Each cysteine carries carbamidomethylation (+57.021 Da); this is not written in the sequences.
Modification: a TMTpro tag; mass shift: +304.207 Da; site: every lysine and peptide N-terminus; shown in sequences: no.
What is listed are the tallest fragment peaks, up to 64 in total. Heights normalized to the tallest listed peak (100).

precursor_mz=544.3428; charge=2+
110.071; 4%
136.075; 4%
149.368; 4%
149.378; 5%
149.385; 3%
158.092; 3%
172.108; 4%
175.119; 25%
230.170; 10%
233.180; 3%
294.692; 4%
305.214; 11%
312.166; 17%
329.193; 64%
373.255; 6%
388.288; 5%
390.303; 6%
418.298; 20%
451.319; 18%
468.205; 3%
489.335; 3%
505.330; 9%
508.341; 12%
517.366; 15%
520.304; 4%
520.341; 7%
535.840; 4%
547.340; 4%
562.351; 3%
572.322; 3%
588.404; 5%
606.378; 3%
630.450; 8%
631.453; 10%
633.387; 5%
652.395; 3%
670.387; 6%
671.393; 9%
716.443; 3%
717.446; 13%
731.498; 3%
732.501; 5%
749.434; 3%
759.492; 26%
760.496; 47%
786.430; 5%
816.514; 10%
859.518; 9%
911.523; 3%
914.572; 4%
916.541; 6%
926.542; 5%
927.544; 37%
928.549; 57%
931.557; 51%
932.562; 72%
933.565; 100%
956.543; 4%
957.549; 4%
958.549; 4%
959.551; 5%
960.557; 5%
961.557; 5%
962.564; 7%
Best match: LVLEPGR
Probability correct: 90%
Other candidates: none in contention
PTMs: only the fixed ones
Chemical formula: C43[13C]7H87N11[15N]2O13
Precursor error: -1.0 ppm
Explained intensity: 25%
Stretches of unproven order: P5-G6
Peak assignments:
110.071; 4% "unassigned"
136.075; 4% "unassigned"
149.368; 4% "unassigned"
149.378; 5% "unassigned"
149.385; 3% "unassigned"
158.092; 3% "y1-NH3"
172.108; 4% "unassigned"
175.119; 25% "y1"
230.170; 10% "unassigned"
233.180; 3% "unassigned"
294.692; 4% "unassigned"
305.214; 11% "tag ion"
312.166; 17% "y3-NH3"
329.193; 64% "y3"
373.255; 6% "unassigned"
388.288; 5% "unassigned"
390.303; 6% "a1"
418.298; 20% "b1"
451.319; 18% "unassigned"
468.205; 3% "unassigned"
489.335; 3% "unassigned"
505.330; 9% "unassigned"
508.341; 12% "unassigned"
517.366; 15% "b2"
520.304; 4% "unassigned"
520.341; 7% "unassigned"
535.840; 4% "unassigned"
547.340; 4% "unassigned"
562.351; 3% "unassigned"
572.322; 3% "unassigned"
588.404; 5% "unassigned"
606.378; 3% "unassigned"
630.450; 8% "b3"
631.453; 10% "unassigned"
633.387; 5% "unassigned"
652.395; 3% "unassigned"
670.387; 6% "y6"
671.393; 9% "unassigned"
716.443; 3% "unassigned"
717.446; 13% "unassigned"
731.498; 3% "a4"
732.501; 5% "unassigned"
749.434; 3% "unassigned"
759.492; 26% "b4"
760.496; 47% "unassigned"
786.430; 5% "unassigned"
816.514; 10% "unassigned"
859.518; 9% "unassigned"
911.523; 3% "unassigned"
914.572; 4% "unassigned"
916.541; 6% "unassigned"
926.542; 5% "unassigned"
927.544; 37% "unassigned"
928.549; 57% "unassigned"
931.557; 51% "unassigned"
932.562; 72% "unassigned"
933.565; 100% "unassigned"
956.543; 4% "unassigned"
957.549; 4% "unassigned"
958.549; 4% "unassigned"
959.551; 5% "unassigned"
960.557; 5% "unassigned"
961.557; 5% "unassigned"
962.564; 7% "unassigned"

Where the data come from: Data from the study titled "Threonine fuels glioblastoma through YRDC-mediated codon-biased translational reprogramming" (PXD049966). Source species: Homo sapiens. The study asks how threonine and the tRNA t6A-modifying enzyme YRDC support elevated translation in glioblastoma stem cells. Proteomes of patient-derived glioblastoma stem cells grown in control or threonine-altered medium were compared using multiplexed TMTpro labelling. Recorded for this sample: strain: GSC456; material: glioblastoma stem cells; health: glioblastoma; fraction: 04. The peptides result from digestion with trypsin. Spectra from Orbitrap Fusion Lumos, fragmentation method HCD.